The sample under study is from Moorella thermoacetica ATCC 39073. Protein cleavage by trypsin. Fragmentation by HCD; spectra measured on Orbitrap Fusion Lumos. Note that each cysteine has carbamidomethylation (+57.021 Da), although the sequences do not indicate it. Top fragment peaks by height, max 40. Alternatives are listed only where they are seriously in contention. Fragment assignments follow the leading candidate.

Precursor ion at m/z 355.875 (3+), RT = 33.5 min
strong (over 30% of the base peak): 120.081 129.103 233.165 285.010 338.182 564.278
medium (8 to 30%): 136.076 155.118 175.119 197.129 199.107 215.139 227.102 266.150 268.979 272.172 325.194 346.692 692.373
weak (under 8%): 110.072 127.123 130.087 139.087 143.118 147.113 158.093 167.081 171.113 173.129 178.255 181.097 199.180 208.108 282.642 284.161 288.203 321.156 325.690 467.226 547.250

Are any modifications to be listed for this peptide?
No, nothing to report.

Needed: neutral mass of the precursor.
1064.603 Da, where the mass equals 3 times (m/z − 1.00728).

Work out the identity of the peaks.
175.119 → y1 +R
338.182 → y2 +Y
467.226 → y3 +E
564.278 → y4 +P
282.642 → y4 2+
692.373 → y5 +K
346.692 → y5 2+
158.093 → y1-NH3
321.156 → y2-NH3
547.250 → y4-NH3
233.165 → a2
199.107 → int PE-CO
227.102 → int PE
120.081 → imm. F
136.076 → imm. Y

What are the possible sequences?
1. LFIKPEYR	secure, 99%

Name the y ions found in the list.
y1, y2, y3, y4 and y5.